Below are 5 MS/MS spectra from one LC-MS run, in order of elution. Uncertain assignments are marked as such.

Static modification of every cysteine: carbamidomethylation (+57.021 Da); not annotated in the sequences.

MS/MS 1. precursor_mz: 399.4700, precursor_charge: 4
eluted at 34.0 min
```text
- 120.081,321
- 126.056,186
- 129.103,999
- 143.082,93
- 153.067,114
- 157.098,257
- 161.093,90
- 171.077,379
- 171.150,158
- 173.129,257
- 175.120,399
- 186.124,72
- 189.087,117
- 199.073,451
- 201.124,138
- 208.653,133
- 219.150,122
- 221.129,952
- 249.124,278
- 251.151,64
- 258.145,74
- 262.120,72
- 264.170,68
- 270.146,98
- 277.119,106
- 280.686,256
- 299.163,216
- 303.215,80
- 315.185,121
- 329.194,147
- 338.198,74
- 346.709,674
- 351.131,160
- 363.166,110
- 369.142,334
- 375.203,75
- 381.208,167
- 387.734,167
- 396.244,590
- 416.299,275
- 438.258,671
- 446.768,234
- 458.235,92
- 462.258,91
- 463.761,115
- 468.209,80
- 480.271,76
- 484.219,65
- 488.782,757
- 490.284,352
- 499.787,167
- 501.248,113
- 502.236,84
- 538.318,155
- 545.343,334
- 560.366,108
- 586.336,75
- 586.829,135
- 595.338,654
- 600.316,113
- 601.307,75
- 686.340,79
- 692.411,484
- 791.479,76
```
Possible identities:
- GVTFN[Deamidated]VTTVDTKRR (0.50)
- GVTFNVTTVDTKRR selected as M+1 (0.45)
The 1 Da shift has two readings: isotope or deamidation.
Measured neutral mass: 1593.851 Da
Identified fragments for the leading candidate:
```text
- 120.081,321 imm F
- 126.056,186 ?
- 129.103,999 a(2)+
- 143.082,93 ?
- 153.067,114 ?
- 157.098,257 b(2)+
- 161.093,90 ?
- 171.077,379 ?
- 171.150,158 ?
- 173.129,257 ?
- 175.120,399 y(1)+
- 186.124,72 ?
- 189.087,117 ?
- 199.073,451 ?
- 201.124,138 ?
- 208.653,133 ?
- 219.150,122 ?
- 221.129,952 ?
- 249.124,278 ?
- 251.151,64 ?
- 258.145,74 b(3)+
- 262.120,72 ?
- 264.170,68 ?
- 270.146,98 ?
- 277.119,106 ?
- 280.686,256 y(4)++
- 299.163,216 ?
- 303.215,80 ?
- 315.185,121 ?
- 329.194,147 y(5)-H2O++
- 338.198,74 y(5)++
- 346.709,674 ?
- 351.131,160 ?
- 363.166,110 ?
- 369.142,334 ?
- 375.203,75 ?
- 381.208,167 ?
- 387.734,167 y(6)++
- 396.244,590 ?
- 416.299,275 ?
- 438.258,671 y(7)++
- 446.768,234 ?
- 458.235,92 ?
- 462.258,91 ?
- 463.761,115 ?
- 468.209,80 ?
- 480.271,76 y(8)-NH3++
- 484.219,65 ?
- 488.782,757 y(8)++
- 490.284,352 ?
- 499.787,167 ?
- 501.248,113 ?
- 502.236,84 b(5)-H2O+
- 538.318,155 y(9)++
- 545.343,334 ?
- 560.366,108 y(4)+
- 586.336,75 ?
- 586.829,135 y(10)-H2O++
- 595.338,654 ?
- 600.316,113 ?
- 601.307,75 ?
- 686.340,79 ?
- 692.411,484 ?
- 791.479,76 ?
```

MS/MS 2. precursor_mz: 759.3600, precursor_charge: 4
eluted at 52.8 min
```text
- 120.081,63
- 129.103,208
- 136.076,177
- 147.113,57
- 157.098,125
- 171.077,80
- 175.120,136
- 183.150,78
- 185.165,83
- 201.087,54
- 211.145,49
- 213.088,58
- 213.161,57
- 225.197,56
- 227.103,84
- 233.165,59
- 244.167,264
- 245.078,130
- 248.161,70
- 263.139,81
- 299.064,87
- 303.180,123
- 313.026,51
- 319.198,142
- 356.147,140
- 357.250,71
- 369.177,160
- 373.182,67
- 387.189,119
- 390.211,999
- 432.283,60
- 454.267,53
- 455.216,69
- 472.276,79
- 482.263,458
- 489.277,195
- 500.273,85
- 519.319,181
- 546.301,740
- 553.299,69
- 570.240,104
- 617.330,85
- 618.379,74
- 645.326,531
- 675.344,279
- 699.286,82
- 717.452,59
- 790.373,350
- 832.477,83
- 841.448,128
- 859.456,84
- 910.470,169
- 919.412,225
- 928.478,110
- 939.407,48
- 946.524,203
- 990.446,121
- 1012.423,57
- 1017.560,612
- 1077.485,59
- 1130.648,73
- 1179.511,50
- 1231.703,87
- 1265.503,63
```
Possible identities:
- [Acetyl]-VLDNYLTSPLPEEVDETSAEDEGVSQR (0.90)
Modifications: acetylation on the N-terminus; Chemical formula: C128H200N32O53; Calculated mass: 3033.3938 Da; Precursor error: +5.6 ppm; Measured neutral mass: 3033.411 Da
Identified fragments:
```text
- 120.081,63 ?
- 129.103,208 ?
- 136.076,177 imm Y
- 147.113,57 ?
- 157.098,125 ?
- 171.077,80 ?
- 175.120,136 y(1)+
- 183.150,78 ?
- 185.165,83 ?
- 201.087,54 ?
- 211.145,49 ?
- 213.088,58 ?
- 213.161,57 ?
- 225.197,56 ?
- 227.103,84 ?
- 233.165,59 ?
- 244.167,264 ?
- 245.078,130 ?
- 248.161,70 ?
- 263.139,81 ?
- 299.064,87 ?
- 303.180,123 y(2)+
- 313.026,51 ?
- 319.198,142 ?
- 356.147,140 internal PEE
- 357.250,71 ?
- 369.177,160 ?
- 373.182,67 y(3)-NH3+
- 387.189,119 ?
- 390.211,999 y(3)+
- 432.283,60 ?
- 454.267,53 ?
- 455.216,69 internal PEEV
- 472.276,79 ?
- 482.263,458 ?
- 489.277,195 y(4)+
- 500.273,85 ?
- 519.319,181 ?
- 546.301,740 y(5)+
- 553.299,69 ?
- 570.240,104 internal PEEVD
- 617.330,85 ?
- 618.379,74 ?
- 645.326,531 ?
- 675.344,279 y(6)+
- 699.286,82 internal PEEVDE
- 717.452,59 ?
- 790.373,350 y(7)+
- 832.477,83 ?
- 841.448,128 ?
- 859.456,84 ?
- 910.470,169 ?
- 919.412,225 y(8)+
- 928.478,110 ?
- 939.407,48 ?
- 946.524,203 ?
- 990.446,121 y(9)+
- 1012.423,57 ?
- 1017.560,612 ?
- 1077.485,59 y(10)+
- 1130.648,73 ?
- 1179.511,50 ?
- 1231.703,87 ?
- 1265.503,63 ?
```

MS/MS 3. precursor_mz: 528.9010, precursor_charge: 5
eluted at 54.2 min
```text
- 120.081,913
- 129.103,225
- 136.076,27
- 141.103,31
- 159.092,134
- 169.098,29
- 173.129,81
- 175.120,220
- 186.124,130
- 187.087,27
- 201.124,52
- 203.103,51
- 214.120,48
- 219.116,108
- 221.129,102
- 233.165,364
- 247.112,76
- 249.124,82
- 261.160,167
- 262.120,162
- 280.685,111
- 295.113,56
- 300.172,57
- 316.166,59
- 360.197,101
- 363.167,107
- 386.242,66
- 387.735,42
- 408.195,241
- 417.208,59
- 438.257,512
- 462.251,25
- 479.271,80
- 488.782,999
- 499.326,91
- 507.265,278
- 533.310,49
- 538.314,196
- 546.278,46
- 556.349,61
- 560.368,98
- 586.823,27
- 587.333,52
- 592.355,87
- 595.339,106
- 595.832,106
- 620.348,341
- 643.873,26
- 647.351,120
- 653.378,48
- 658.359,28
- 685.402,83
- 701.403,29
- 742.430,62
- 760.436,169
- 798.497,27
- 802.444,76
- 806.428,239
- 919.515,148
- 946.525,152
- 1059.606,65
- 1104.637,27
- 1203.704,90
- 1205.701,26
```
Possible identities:
- LFM[Oxidation]VLWLKGVTFNVTTVDTKRR (0.99)
Modifications: oxidation on M3; Chemical formula: C122H198N32O31S; Calculated mass: 2639.4621 Da; Precursor error: +2.4 ppm; Measured neutral mass: 2639.469 Da
Identified fragments:
```text
- 120.081,913 imm F
- 129.103,225 ?
- 136.076,27 ?
- 141.103,31 ?
- 159.092,134 imm W
- 169.098,29 ?
- 173.129,81 internal VT-CO
- 175.120,220 y(1)+
- 186.124,130 internal KG
- 187.087,27 ?
- 201.124,52 internal VT
- 203.103,51 internal TT
- 214.120,48 internal NV
- 219.116,108 internal M[Oxidation]V-CO
- 221.129,102 internal TF-CO
- 233.165,364 a(2)+
- 247.112,76 internal M[Oxidation]V
- 249.124,82 internal TF
- 261.160,167 b(2)+
- 262.120,162 internal FN
- 280.685,111 y(4)++
- 295.113,56 internal FM[Oxidation]
- 300.172,57 internal LW
- 316.166,59 ?
- 360.197,101 internal M[Oxidation]VL
- 363.167,107 internal TFN
- 386.242,66 internal KGVT
- 387.735,42 y(6)++
- 408.195,241 b(3)+
- 417.208,59 ?
- 438.257,512 y(7)++
- 462.251,25 ?
- 479.271,80 a(4)+
- 488.782,999 y(8)++
- 499.326,91 ?
- 507.265,278 b(4)+
- 533.310,49 ?
- 538.314,196 y(9)++
- 546.278,46 internal M[Oxidation]VLW
- 556.349,61 b(5)-CH4SO+
- 560.368,98 y(4)+
- 586.823,27 y(10)-NH3++
- 587.333,52 ?
- 592.355,87 a(5)+
- 595.339,106 y(10)++
- 595.832,106 ?
- 620.348,341 b(5)+
- 643.873,26 b(11)-H2O++
- 647.351,120 ?
- 653.378,48 ?
- 658.359,28 y(5)-NH3+
- 685.402,83 ?
- 701.403,29 ?
- 742.430,62 b(6)-CH4SO+
- 760.436,169 ?
- 798.497,27 ?
- 802.444,76 ?
- 806.428,239 b(6)+
- 919.515,148 b(7)+
- 946.525,152 ?
- 1059.606,65 ?
- 1104.637,27 b(9)+
- 1203.704,90 b(10)+
- 1205.701,26 ?
```

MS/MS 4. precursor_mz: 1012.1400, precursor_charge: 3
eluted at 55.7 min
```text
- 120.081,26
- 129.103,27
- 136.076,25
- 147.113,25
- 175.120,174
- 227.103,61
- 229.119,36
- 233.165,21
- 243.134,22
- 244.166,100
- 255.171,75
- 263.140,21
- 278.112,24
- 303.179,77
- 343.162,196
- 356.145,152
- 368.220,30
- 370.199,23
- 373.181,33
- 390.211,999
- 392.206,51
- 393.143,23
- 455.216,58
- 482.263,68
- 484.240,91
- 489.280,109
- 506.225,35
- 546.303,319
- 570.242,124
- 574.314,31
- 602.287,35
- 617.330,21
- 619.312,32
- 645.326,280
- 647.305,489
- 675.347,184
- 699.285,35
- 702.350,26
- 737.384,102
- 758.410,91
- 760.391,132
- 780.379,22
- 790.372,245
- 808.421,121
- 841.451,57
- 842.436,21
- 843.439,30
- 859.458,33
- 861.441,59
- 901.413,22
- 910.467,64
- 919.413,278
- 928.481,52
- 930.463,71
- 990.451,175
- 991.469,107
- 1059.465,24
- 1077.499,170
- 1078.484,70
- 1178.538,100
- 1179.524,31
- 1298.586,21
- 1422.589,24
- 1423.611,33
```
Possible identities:
- [Acetyl]-VLDNYLTSPLPEEVDETSAEDEGVSQR (0.99)
Modifications: acetylation on the N-terminus; Chemical formula: C128H200N32O53; Calculated mass: 3033.3938 Da; Precursor error: +1.4 ppm; Measured neutral mass: 3033.398 Da
Identified fragments:
```text
- 120.081,26 ?
- 129.103,27 ?
- 136.076,25 imm Y
- 147.113,25 ?
- 175.120,174 y(1)+
- 227.103,61 internal PE
- 229.119,36 internal LD
- 233.165,21 ?
- 243.134,22 ?
- 244.166,100 ?
- 255.171,75 b(2)+
- 263.140,21 ?
- 278.112,24 internal NY
- 303.179,77 y(2)+
- 343.162,196 internal LDN
- 356.145,152 internal PEE
- 368.220,30 ?
- 370.199,23 b(3)+
- 373.181,33 y(3)-NH3+
- 390.211,999 y(3)+
- 392.206,51 ?
- 393.143,23 internal DNY
- 455.216,58 internal PEEV
- 482.263,68 ?
- 484.240,91 b(4)+
- 489.280,109 y(4)+
- 506.225,35 internal LDNY
- 546.303,319 y(5)+
- 570.242,124 internal PEEVD
- 574.314,31 ?
- 602.287,35 ?
- 617.330,21 ?
- 619.312,32 a(5)+
- 645.326,280 ?
- 647.305,489 b(5)+
- 675.347,184 y(6)+
- 699.285,35 internal PEEVDE
- 702.350,26 ?
- 737.384,102 ?
- 758.410,91 ?
- 760.391,132 b(6)+
- 780.379,22 ?
- 790.372,245 y(7)+
- 808.421,121 ?
- 841.451,57 ?
- 842.436,21 ?
- 843.439,30 b(7)-H2O+
- 859.458,33 ?
- 861.441,59 b(7)+
- 901.413,22 y(8)-H2O+
- 910.467,64 ?
- 919.413,278 y(8)+
- 928.481,52 ?
- 930.463,71 b(8)-H2O+
- 990.451,175 y(9)+
- 991.469,107 ?
- 1059.465,24 y(10)-H2O+
- 1077.499,170 y(10)+
- 1078.484,70 y(20)-H2O++
- 1178.538,100 y(11)+
- 1179.524,31 ?
- 1298.586,21 ?
- 1422.589,24 y(13)+
- 1423.611,33 ?
```

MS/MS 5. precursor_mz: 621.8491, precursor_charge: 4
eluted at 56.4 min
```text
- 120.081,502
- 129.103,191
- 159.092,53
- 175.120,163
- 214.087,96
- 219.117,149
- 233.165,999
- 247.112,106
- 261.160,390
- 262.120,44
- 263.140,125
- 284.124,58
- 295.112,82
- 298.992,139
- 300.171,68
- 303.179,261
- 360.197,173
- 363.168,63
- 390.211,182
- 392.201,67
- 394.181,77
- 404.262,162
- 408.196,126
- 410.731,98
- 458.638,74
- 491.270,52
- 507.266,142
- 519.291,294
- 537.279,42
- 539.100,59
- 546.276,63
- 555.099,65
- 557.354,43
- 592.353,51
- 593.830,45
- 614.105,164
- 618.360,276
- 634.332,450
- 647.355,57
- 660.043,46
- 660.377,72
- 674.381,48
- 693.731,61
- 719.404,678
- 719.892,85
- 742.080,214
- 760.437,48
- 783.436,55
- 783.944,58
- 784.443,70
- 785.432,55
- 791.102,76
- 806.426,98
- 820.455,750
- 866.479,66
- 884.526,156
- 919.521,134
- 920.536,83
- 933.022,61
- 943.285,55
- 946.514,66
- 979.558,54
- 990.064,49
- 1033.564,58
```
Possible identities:
- LFM[Oxidation]VLWLKGVTFNVTTVDTKR (0.99)
Modifications: oxidation on M3; Chemical formula: C116H186N28O30S; Calculated mass: 2483.3610 Da; Precursor error: +2.5 ppm; Measured neutral mass: 2483.367 Da
Identified fragments:
```text
- 120.081,502 imm F
- 129.103,191 ?
- 159.092,53 imm W
- 175.120,163 y(1)+
- 214.087,96 ?
- 219.117,149 internal M[Oxidation]V-CO
- 233.165,999 a(2)+
- 247.112,106 internal M[Oxidation]V
- 261.160,390 b(2)+
- 262.120,44 internal FN
- 263.140,125 ?
- 284.124,58 ?
- 295.112,82 internal FM[Oxidation]
- 298.992,139 ?
- 300.171,68 internal LW
- 303.179,261 ?
- 360.197,173 internal M[Oxidation]VL
- 363.168,63 internal TFN
- 390.211,182 ?
- 392.201,67 ?
- 394.181,77 internal FM[Oxidation]V
- 404.262,162 y(3)+
- 408.196,126 b(3)+
- 410.731,98 y(7)++
- 458.638,74 ?
- 491.270,52 ?
- 507.266,142 b(4)+
- 519.291,294 y(4)+
- 537.279,42 ?
- 539.100,59 ?
- 546.276,63 internal M[Oxidation]VLW
- 555.099,65 ?
- 557.354,43 ?
- 592.353,51 ?
- 593.830,45 ?
- 614.105,164 ?
- 618.360,276 y(5)+
- 634.332,450 ?
- 647.355,57 ?
- 660.043,46 y(17)+++
- 660.377,72 y(17)+++ isotope
- 674.381,48 ?
- 693.731,61 ?
- 719.404,678 y(6)+
- 719.892,85 ?
- 742.080,214 y(19)+++
- 760.437,48 ?
- 783.436,55 b(13)++
- 783.944,58 b(13)++ isotope
- 784.443,70 b(13)++ 2nd isotope
- 785.432,55 ?
- 791.102,76 y(20)+++
- 806.426,98 b(6)+
- 820.455,750 y(7)+
- 866.479,66 ?
- 884.526,156 ?
- 919.521,134 b(7)+
- 920.536,83 ?
- 933.022,61 y(16)++
- 943.285,55 ?
- 946.514,66 ?
- 979.558,54 ?
- 990.064,49 ?
- 1033.564,58 y(9)+
```

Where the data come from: The material is from Homo sapiens. Digestion was done with trypsin. Precursor fragmentation: HCD.